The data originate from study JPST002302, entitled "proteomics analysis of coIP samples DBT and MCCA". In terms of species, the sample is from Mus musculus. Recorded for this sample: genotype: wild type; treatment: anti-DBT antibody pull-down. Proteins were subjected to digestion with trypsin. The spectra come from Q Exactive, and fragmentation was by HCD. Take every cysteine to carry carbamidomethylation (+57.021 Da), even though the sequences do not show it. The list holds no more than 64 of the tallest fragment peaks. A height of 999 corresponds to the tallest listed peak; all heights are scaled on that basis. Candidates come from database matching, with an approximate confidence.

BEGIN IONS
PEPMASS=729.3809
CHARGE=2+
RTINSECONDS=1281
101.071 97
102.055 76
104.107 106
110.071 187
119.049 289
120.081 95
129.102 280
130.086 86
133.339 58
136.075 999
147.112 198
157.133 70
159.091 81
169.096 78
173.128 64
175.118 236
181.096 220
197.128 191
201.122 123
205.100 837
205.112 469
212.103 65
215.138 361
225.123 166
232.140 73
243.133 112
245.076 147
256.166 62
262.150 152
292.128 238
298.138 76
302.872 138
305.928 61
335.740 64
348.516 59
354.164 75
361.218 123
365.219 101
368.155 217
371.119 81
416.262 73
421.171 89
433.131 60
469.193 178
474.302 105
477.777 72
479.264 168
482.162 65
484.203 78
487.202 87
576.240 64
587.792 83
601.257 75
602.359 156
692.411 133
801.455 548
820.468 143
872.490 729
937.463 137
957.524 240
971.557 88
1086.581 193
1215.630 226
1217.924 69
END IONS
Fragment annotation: {"175.12": "y1", "262.15": "y2", "361.22": "y3", "474.30": "y4", "602.36": "y5", "801.46": "y7", "872.49": "y8", "971.56": "y9", "1086.58": "y10", "1215.63": "y11", "243.13": "b2", "487.20": "b4", "225.12": "b2-H2O", "354.16": "b3-H2O", "469.19": "b4-H2O", "102.06": "a1", "215.14": "a2", "101.07": "imm(Q)"}
Rank 1: ELEDVAAQQLVSR
Est. probability: 99%
Mods: none; Monoisotopic mass: 1456.7522 Da; Error: -3.4 ppm; Bond coverage: 10 of 12; Neutral mass: 1456.747 Da; Order not shown by the fragments: E1-L2, A7-Q8